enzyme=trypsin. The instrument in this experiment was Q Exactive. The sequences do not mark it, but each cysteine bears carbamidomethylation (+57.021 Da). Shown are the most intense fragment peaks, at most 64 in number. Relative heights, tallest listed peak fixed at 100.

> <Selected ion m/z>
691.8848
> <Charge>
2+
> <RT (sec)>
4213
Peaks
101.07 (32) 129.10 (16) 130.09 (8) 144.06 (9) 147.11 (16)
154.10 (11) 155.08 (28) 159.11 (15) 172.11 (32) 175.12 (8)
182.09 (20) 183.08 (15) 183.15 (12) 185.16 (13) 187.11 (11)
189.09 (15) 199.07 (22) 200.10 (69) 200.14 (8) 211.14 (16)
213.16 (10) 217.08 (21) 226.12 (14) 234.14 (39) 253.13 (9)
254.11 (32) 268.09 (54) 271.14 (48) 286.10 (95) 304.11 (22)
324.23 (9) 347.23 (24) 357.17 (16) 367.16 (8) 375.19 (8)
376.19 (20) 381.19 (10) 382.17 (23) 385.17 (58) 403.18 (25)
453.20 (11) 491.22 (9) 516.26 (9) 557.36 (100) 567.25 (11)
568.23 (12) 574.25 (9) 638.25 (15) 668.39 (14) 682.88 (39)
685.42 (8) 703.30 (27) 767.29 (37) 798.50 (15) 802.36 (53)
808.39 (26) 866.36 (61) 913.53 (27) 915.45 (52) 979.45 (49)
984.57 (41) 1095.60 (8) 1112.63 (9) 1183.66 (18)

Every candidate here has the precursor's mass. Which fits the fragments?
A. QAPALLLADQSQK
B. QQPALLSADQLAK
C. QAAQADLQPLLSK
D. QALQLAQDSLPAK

The answer is C.

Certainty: 0.99
Peak labels: y1 147.11, y2 234.14, y3 347.23, y5 557.36, y6 685.42, y7 798.50, y8 913.53, y9 984.57, y10 1112.63, y11 1183.66, b2 200.10, b3 271.14, y1-H2O 129.10, y1-NH3 130.09, y6-NH3 668.39, y10-NH3 1095.60, b2-H2O 182.09, b2-NH3 183.08, b3-H2O 253.13, b3-NH3 254.11, b4-H2O 381.19, b4-NH3 382.17, b5-NH3 453.20, b6-H2O 567.25, b6-NH3 568.23, b8-H2O 808.39, a1 101.07, a2 172.11, parent-H2O(2+) 682.88, int PL-CO 183.15, int PL 211.14, int QP 226.12, int PLL 324.23, int DLQ 357.17
Probable second peptide in the scan: DTSVIVEM[Oxidation]DNSR [z=2] - y1 175.12, b2 217.08, b3 304.11, y3 376.19, b4 403.18, y4 491.22, b5 516.26, y5 638.25, y6 767.29, y7 866.36, y8 979.45